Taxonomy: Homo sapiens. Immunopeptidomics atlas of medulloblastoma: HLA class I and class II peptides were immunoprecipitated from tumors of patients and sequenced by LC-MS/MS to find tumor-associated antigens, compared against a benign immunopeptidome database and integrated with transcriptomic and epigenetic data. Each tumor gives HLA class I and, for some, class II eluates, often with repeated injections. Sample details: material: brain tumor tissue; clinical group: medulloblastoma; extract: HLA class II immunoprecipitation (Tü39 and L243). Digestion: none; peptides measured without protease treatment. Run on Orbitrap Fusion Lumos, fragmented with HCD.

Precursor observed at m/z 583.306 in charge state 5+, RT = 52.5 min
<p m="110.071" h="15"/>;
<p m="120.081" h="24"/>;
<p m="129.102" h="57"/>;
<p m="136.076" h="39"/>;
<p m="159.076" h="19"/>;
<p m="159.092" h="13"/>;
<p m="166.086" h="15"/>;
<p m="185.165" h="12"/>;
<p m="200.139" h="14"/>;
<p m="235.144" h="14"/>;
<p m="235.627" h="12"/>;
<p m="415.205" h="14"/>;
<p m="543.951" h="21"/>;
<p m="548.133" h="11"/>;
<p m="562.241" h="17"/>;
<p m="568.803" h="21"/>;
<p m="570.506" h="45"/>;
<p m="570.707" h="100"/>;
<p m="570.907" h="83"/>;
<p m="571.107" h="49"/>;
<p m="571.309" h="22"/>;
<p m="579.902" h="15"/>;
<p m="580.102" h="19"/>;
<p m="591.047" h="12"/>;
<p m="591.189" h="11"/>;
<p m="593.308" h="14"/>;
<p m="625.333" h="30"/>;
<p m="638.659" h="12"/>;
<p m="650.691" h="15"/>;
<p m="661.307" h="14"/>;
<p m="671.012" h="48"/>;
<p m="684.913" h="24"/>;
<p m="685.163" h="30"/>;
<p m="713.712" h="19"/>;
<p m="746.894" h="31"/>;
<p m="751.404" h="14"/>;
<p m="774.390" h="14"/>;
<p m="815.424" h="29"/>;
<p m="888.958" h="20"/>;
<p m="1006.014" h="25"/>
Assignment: SRNGM[+15.9949]VLKPHFHKDWQRRVATWF - almost certain, 99%
Mods: oxidation on M5
Molecular formula: C133H198N42O31S
Bonds covered: 11 of 22
Source protein: Large ribosomal subunit protein eL13 (RPL13, P26373)
Position in protein: 4-26
Peaks accounted for: 110.07: imm(H), 120.08: imm(F), 159.09: imm(W), 166.09: y1, 415.21: b4, 543.95: y12^3, 562.24: b5, 568.80: b10^2, 570.51: prec-64^5, 570.71: prec-64^5+i, 570.91: prec-64^5+2i, 571.11: prec-64^5+3i, 579.90: prec-17^5, 580.10: prec-17^5+i, 625.33: y9^2, 638.66: y14^3, 661.31: b6, 671.01: y15^3, 713.71: y16^3, 746.89: y11^2, 751.40: y17^3, 774.39: b7, 815.42: y12^2, 888.96: y13^2, 1006.01: y15^2